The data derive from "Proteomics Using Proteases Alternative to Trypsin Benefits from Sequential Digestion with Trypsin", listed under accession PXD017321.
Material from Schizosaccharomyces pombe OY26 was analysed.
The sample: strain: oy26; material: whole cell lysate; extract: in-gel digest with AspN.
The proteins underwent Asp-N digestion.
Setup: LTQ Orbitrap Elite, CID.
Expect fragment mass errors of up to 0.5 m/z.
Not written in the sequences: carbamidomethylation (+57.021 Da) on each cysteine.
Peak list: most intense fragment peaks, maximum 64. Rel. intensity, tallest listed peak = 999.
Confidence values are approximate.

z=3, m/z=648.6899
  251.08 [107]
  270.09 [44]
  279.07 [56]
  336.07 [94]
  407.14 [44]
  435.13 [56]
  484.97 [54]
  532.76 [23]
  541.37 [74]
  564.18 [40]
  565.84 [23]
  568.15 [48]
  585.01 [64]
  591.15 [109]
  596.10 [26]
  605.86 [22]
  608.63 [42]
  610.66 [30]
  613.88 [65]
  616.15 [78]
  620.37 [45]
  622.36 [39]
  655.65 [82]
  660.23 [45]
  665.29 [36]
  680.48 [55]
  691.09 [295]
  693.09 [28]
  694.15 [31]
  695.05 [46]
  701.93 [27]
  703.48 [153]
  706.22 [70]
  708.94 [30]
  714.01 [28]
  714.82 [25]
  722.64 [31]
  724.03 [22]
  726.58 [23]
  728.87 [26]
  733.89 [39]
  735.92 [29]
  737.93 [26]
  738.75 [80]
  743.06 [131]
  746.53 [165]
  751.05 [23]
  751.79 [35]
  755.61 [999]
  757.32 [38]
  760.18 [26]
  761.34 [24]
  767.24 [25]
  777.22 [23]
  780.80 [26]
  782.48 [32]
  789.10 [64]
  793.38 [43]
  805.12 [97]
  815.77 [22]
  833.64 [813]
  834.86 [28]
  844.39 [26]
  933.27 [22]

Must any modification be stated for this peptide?
None to report.

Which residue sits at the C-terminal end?
L/I = leucine or isoleucine.

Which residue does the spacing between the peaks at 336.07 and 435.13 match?
The gap equals 99.06 and corresponds to valine (V), which has a residue mass of 99.07.

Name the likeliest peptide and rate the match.
1. DYGVEAEVINLRSIRPL 0.99

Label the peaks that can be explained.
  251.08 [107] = a2
  270.09 [44] = n/a
  279.07 [56] = b2
  336.07 [94] = b3
  407.14 [44] = n/a
  435.13 [56] = b4
  484.97 [54] = n/a
  532.76 [23] = n/a
  541.37 [74] = n/a
  564.18 [40] = b5
  565.84 [23] = n/a
  568.15 [48] = n/a
  585.01 [64] = n/a
  591.15 [109] = y10^2
  596.10 [26] = n/a
  605.86 [22] = n/a
  608.63 [42] = n/a
  610.66 [30] = n/a
  613.88 [65] = n/a
  616.15 [78] = n/a
  620.37 [45] = n/a
  622.36 [39] = n/a
  655.65 [82] = y11^2
  660.23 [45] = n/a
  665.29 [36] = n/a
  680.48 [55] = n/a
  691.09 [295] = y12^2
  693.09 [28] = n/a
  694.15 [31] = n/a
  695.05 [46] = n/a
  701.93 [27] = n/a
  703.48 [153] = n/a
  706.22 [70] = n/a
  708.94 [30] = n/a
  714.01 [28] = n/a
  714.82 [25] = n/a
  722.64 [31] = n/a
  724.03 [22] = n/a
  726.58 [23] = n/a
  728.87 [26] = n/a
  733.89 [39] = n/a
  735.92 [29] = n/a
  737.93 [26] = n/a
  738.75 [80] = n/a
  743.06 [131] = n/a
  746.53 [165] = y13-H2O^2
  751.05 [23] = n/a
  751.79 [35] = n/a
  755.61 [999] = y13^2
  757.32 [38] = n/a
  760.18 [26] = n/a
  761.34 [24] = n/a
  767.24 [25] = n/a
  777.22 [23] = n/a
  780.80 [26] = n/a
  782.48 [32] = n/a
  789.10 [64] = n/a
  793.38 [43] = n/a
  805.12 [97] = y14^2
  815.77 [22] = n/a
  833.64 [813] = y15^2
  834.86 [28] = n/a
  844.39 [26] = n/a
  933.27 [22] = n/a

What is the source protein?
Pyruvate dehydrogenase E1 component subunit beta, mitochondrial (pdb1, Q09171), residues 264 to 280.

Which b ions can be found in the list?
b2, b3, b4 and b5.